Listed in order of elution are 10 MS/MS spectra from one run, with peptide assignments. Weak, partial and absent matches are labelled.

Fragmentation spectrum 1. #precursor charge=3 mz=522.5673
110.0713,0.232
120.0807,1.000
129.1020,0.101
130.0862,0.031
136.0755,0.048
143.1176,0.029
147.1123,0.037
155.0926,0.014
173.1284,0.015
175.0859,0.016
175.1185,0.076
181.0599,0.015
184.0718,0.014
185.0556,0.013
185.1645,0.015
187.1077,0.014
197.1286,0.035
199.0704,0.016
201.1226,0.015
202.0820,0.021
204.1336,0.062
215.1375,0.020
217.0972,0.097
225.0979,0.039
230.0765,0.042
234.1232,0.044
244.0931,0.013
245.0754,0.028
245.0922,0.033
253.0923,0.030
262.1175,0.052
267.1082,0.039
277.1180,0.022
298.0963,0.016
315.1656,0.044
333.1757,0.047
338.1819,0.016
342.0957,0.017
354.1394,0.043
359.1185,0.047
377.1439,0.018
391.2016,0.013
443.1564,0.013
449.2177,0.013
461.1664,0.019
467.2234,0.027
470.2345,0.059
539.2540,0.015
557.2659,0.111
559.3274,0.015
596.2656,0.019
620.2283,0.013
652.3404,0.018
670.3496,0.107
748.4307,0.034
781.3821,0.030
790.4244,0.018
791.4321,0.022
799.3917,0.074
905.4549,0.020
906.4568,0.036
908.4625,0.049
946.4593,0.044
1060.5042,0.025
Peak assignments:
ion	m/z
F immonium	120.0807
H immonium	110.0713
y5	557.2659
y6	670.3496
y1-H2O	129.1020
y7	799.3917
y2	204.1336
y4	470.2345
b2	262.1175
internal NDE	359.1185
y3	333.1757
y3-H2O	315.1656
a2	234.1232
y8	946.4593
internal SHE	354.1394
internal ND	230.0765
internal SH	225.0979
internal HE	267.1082
y1	147.1123
b2-NH3	245.0922
y1-NH3	130.0862
y7-H2O	781.3821
internal DE	245.0754
internal ELSH	467.2234
y9	1060.5042
internal FE	277.1180
internal ND-CO	202.0820
y6-H2O	652.3404
b3	377.1439
internal LSH	338.1819
internal LS	201.1226
y5-H2O	539.2540
internal LS-CO	173.1284
y2-NH3	187.1077
b5	620.2283
internal EN	244.0931
Likeliest peptide: FNDENFELSHEGK 75%
Neutral mass: 1564.680 Da

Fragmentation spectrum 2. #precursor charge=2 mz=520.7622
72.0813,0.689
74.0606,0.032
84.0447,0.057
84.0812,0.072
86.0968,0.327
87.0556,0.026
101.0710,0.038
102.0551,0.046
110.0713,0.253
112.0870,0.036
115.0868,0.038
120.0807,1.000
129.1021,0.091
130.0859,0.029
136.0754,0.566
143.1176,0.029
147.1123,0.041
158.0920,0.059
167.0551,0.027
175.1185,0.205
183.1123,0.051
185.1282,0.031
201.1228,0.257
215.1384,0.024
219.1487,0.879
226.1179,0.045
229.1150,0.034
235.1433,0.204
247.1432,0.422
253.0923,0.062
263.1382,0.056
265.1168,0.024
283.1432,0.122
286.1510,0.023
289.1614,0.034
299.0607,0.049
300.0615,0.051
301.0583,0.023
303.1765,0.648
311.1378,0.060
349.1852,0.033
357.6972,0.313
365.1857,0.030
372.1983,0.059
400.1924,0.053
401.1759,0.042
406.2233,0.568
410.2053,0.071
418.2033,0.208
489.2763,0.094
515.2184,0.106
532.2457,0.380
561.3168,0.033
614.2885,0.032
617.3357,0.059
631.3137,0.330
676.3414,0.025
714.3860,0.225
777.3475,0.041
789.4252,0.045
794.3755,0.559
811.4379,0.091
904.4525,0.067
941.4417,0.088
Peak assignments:
ion	m/z
F immonium	120.0807
a2	219.1487
V immonium	72.0813
y3	303.1765
Y immonium	136.0754
y7	794.3755
b2	247.1432
y5	532.2457
y6	631.3137
y4	418.2033
y1	175.1185
internal YV-CO	235.1433
internal FY-CO	283.1432
y5-NH3	515.2184
y8	941.4417
b3	410.2053
internal FY	311.1378
y1-NH3	158.0920
internal YV	263.1382
y4-H2O	400.1924
y4-NH3	401.1759
b7-H2O	777.3475
R-NH3 immonium	112.0870
y6-NH3	614.2885
N immonium	87.0556
y3-NH3	286.1510
Likeliest peptide: VFYVNN(deam)GAR 99%
Mods: deamidation on N6 | Mass error: +1.1 ppm | Intensity explained: 67% | Neutral mass: 1039.510 Da

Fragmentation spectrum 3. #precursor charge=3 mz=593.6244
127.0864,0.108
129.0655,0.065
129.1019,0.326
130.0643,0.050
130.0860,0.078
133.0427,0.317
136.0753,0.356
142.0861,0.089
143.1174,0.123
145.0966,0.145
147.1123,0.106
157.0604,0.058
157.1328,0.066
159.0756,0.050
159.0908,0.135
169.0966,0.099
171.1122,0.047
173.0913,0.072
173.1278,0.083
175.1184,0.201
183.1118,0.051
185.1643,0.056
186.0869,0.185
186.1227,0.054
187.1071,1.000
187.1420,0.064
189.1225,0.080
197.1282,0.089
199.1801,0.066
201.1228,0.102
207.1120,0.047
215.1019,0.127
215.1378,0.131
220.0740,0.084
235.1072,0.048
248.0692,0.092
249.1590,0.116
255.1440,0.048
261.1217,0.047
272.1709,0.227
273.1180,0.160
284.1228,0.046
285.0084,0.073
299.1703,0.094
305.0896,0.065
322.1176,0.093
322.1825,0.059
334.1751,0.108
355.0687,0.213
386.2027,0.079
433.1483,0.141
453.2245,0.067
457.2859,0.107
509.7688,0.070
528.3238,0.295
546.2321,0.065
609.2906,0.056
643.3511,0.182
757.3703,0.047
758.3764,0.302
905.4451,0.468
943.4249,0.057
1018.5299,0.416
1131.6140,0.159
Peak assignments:
ion	m/z
a2	187.1071
y8	905.4451
y9	1018.5299
C(cam) immonium	133.0427
y7	758.3764
y5	528.3238
y2	272.1709
y1	175.1184
internal GQ	186.0869
y6	643.3511
internal SGQ	273.1180
y10	1131.6140
internal C(cam)SGQ	433.1483
b2	215.1019
y4	457.2859
internal GQI	299.1703
internal C(cam)S	248.0692
internal C(cam)S-CO	220.0740
internal SGQI	386.2027
y9²⁺	509.7688
y8²⁺	453.2245
internal AG	129.0655
internal C(cam)SG	305.0896
y6²⁺	322.1825
internal GK	186.1227
y2-NH3	255.1440
Likeliest peptide: DVC(cam)SGQILFDDAGKPR with an M+1 precursor 99%
Mods: carbamidomethylation on C3 | Intensity explained: 58% | Neutral mass: 1777.851 Da (M+1 peak)

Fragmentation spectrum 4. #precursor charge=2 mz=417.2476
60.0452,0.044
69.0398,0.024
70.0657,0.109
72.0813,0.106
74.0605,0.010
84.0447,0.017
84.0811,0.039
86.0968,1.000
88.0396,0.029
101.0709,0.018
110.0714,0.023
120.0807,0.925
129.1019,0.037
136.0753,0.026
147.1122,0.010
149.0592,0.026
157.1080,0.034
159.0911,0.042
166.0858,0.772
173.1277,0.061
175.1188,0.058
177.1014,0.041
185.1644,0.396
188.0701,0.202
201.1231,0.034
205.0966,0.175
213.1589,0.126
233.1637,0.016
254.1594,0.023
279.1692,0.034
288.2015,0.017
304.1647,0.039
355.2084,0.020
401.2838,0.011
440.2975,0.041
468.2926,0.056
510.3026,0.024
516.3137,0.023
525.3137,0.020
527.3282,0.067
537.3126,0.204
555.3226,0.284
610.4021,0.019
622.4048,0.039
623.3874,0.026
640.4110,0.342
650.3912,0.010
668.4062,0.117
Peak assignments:
ion	m/z
L/I immonium	86.0968
F immonium	120.0807
y1	166.0858
a6	640.4110
b5	555.3226
b5-H2O	537.3126
b6	668.4062
P immonium	70.0657
a5	527.3282
internal LS-CO	173.1277
b4	468.2926
S immonium	60.0452
a4	440.2975
y2	279.1692
internal LS	201.1231
b2	254.1594
b3	355.2084
b6-H2O	650.3912
T immonium	74.0605
Likeliest peptide: RPTLSLF 95%
Mods: none | Mass error: -0.0 ppm | Intensity explained: 71% | Neutral mass: 832.481 Da

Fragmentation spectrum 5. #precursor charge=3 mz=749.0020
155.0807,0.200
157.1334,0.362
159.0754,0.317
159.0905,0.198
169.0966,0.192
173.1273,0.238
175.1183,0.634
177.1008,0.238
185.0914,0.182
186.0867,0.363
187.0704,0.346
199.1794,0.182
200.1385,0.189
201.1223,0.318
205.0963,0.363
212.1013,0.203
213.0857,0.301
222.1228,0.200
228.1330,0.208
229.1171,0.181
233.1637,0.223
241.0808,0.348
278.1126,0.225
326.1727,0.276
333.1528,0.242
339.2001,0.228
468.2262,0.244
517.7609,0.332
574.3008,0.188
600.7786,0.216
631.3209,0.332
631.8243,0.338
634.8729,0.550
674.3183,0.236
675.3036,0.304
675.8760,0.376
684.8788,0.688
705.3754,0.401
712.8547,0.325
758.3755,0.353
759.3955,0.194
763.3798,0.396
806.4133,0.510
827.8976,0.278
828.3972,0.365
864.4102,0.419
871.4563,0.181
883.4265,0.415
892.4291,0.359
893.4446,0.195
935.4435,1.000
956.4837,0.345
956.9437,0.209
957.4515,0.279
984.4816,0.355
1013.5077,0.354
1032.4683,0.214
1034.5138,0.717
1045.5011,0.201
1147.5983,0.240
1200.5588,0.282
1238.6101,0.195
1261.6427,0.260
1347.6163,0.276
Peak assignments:
ion	m/z
y1	175.1183
y8	883.4265
y9	984.4816
b2	187.0704
a2	159.0754
y11	1200.5588
y12	1347.6163
y12²⁺	674.3183
y11²⁺	600.7786
Likeliest peptide: ADDSFNTFFSETSSGSH(cam)VPR 35%
Neutral mass: 2243.984 Da

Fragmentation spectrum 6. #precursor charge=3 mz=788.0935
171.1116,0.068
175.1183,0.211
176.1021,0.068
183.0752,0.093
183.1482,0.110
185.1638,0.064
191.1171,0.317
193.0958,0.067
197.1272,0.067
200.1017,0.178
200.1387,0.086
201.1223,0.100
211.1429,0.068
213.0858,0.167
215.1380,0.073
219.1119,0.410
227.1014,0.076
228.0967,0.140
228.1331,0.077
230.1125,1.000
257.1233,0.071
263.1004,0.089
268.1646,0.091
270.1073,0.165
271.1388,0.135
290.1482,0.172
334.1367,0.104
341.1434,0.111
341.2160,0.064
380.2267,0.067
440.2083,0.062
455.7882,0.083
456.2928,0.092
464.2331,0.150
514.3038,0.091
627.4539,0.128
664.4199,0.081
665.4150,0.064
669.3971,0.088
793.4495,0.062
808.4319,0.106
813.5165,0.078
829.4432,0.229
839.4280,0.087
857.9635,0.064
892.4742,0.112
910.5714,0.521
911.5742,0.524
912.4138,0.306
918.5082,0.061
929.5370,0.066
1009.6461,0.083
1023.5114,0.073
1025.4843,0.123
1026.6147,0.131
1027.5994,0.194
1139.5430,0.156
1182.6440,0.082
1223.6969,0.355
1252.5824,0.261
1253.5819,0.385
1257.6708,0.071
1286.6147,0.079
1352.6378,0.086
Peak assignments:
ion	m/z
y8+i	911.5742
y8	910.5714
b12+i	1253.5819
b12	1252.5824
y1	175.1183
y5	627.4539
y8²⁺+i	456.2928
y13²⁺	669.3971
y8²⁺	455.7882
y9	1009.6461
b6	664.4199
y7	813.5165
b9	1023.5114
b7	793.4495
Likeliest peptide: RPPTVIEDDGGDVVPADLLLLR with an M+2 precursor 90%
Mods: none | Intensity explained: 28% | Neutral mass: 2361.259 Da (M+2 peak)

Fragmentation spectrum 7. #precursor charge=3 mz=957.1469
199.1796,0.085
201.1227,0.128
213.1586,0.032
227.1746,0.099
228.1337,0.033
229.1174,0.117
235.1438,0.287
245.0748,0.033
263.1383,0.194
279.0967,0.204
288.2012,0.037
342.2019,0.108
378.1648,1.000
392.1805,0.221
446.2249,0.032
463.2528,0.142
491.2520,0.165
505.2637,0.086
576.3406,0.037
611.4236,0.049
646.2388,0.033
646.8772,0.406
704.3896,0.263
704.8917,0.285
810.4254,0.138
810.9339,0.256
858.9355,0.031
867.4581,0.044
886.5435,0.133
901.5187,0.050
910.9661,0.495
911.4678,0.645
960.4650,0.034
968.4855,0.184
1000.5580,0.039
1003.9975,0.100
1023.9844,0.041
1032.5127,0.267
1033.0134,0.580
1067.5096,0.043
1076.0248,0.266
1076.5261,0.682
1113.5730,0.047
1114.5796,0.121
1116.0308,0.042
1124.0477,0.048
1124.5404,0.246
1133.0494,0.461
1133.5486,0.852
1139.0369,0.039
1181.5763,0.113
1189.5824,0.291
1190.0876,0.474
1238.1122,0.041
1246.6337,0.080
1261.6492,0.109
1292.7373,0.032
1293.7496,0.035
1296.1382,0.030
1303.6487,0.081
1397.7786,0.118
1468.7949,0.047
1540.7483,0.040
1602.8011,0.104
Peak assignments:
ion	m/z
b3	378.1648
y21²⁺+i	1133.5486
y20²⁺+i	1076.5261
y16²⁺+i	911.4678
y19²⁺+i	1033.0134
y16²⁺	910.9661
y22²⁺+i	1190.0876
y21²⁺	1133.0494
y11²⁺	646.8772
y22²⁺	1189.5824
a2	235.1438
y12²⁺+i	704.8917
y19²⁺	1032.5127
y20²⁺	1076.0248
y12²⁺	704.3896
y14²⁺+i	810.9339
y21-NH3²⁺	1124.5404
internal YDL	392.1805
internal YD	279.0967
b2	263.1383
y17²⁺	968.4855
b4	491.2520
a4	463.2528
y14²⁺	810.4254
y8	886.5435
internal DL-CO	201.1227
internal DL	229.1174
internal DLL	342.2019
y14-NH3	1602.8011
y18²⁺	1003.9975
internal LL	227.1746
internal YDLL	505.2637
internal LL-CO	199.1796
y24²⁺	1303.6487
y5	611.4236
y21-H2O²⁺	1124.0477
y15²⁺	867.4581
y20-NH3²⁺	1067.5096
y19-NH3²⁺	1023.9844
y2	288.2012
y11+i	1293.7496
internal LN	228.1337
y11	1292.7373
y15-NH3²⁺	858.9355
Likeliest peptide: VYDLLNSGADSNPDDSYRGFAPLLLR with an M+1 precursor 99%
Mods: none | Intensity explained: 90% | Neutral mass: 2868.419 Da (M+1 peak)

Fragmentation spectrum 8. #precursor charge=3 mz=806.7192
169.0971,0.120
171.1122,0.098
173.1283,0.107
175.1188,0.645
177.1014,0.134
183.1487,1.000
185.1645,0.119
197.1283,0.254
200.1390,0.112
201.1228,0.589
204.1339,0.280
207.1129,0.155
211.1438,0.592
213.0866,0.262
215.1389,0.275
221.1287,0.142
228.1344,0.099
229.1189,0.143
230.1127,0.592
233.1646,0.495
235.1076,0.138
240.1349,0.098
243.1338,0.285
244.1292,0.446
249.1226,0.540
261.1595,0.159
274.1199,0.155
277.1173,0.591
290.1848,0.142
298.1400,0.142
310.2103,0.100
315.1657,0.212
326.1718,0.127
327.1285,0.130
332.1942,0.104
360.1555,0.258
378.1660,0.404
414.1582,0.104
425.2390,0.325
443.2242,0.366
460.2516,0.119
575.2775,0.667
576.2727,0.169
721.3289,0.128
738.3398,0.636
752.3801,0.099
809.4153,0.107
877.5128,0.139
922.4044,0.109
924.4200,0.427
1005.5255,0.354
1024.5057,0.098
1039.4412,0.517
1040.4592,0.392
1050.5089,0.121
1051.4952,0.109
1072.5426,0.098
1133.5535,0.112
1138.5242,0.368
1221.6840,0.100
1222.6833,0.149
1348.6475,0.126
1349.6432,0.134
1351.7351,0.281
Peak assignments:
ion	m/z
y5	575.2775
y6	738.3398
b2	277.1173
a2	249.1226
y8	1039.4412
y7	924.4200
b3	378.1660
y9	1138.5242
y4-NH3	443.2242
internal PIVD	425.2390
y2	204.1339
b3-H2O	360.1555
y3-NH3	315.1657
y11+i	1349.6432
y11	1348.6475
y4	460.2516
y3	332.1942
internal PIV	310.2103
Likeliest peptide: FETFELETAPIVDWYDQQGK with an M+2 precursor 99%
Mods: none | Intensity explained: 37% | Neutral mass: 2417.136 Da (M+2 peak)

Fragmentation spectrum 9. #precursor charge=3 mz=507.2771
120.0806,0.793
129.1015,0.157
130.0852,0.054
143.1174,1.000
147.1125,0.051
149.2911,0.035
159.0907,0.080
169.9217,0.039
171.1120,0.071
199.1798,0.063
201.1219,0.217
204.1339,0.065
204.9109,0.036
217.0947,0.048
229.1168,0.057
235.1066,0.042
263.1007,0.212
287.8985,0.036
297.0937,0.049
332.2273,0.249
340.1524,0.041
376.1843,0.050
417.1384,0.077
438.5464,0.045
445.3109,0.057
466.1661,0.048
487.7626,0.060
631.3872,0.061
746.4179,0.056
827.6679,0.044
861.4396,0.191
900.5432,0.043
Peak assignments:
ion	m/z
a2	143.1174
F immonium	120.0806
y2	332.2273
internal DL-CO	201.1219
internal FD	263.1007
y6	861.4396
y1-H2O	129.1015
W immonium	159.0907
internal DDW	417.1384
b2	171.1120
y4	631.3872
y7²⁺	487.7626
y3	445.3109
internal DL	229.1168
y5	746.4179
y1-NH3	130.0852
y1	147.1125
internal IFD	376.1843
internal FD-CO	235.1066
Likeliest peptide: GIFDLIDDWLK(cam)K 75%
Neutral mass: 1518.809 Da

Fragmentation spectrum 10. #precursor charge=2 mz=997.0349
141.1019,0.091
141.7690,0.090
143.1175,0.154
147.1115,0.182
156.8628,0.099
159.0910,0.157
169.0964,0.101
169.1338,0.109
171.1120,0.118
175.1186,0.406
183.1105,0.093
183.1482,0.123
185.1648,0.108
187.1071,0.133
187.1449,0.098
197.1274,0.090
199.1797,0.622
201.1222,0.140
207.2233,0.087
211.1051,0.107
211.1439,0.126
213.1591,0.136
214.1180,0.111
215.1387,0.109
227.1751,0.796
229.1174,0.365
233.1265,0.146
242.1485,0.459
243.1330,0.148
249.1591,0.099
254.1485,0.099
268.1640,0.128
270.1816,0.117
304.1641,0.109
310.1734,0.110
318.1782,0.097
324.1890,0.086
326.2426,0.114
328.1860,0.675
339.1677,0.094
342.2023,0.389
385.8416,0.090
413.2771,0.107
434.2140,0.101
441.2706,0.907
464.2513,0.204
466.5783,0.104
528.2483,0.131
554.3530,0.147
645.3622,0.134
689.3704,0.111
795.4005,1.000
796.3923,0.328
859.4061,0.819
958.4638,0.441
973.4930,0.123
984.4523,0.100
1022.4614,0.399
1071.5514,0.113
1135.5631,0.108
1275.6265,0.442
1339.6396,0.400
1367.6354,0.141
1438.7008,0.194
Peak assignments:
ion	m/z
y7-CH4SO	795.4005
b4	441.2706
y7	859.4061
b2	227.1751
internal LVD	328.1860
a2	199.1797
y8-CH4SO	958.4638
y11	1339.6396
y8	1022.4614
y4-CH4SO	464.2513
y12	1438.7008
y1	147.1115
b5	554.3530
y4	528.2483
internal LVG	270.1816
b3	326.2426
y9-CH4SO	1071.5514
internal VGF	304.1641
y9	1135.5631
a4	413.2771
internal GFL	318.1782
Likeliest peptide: LLVDLVGFLYPAYM(ox)SFK with an M+1 precursor 99%
Mods: oxidation on M14 | Intensity explained: 54% | Neutral mass: 1992.055 Da (M+1 peak)

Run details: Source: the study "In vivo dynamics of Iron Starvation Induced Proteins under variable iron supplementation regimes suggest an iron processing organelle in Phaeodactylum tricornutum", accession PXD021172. The sample originates from Phaeodactylum tricornutum. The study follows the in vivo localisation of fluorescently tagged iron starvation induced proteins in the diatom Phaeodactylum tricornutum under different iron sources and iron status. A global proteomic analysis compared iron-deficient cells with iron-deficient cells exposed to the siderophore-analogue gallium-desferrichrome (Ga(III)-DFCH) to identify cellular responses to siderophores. The sample: material: cells. Proteolysis: trypsin. Instrument for these spectra: Q Exactive Plus.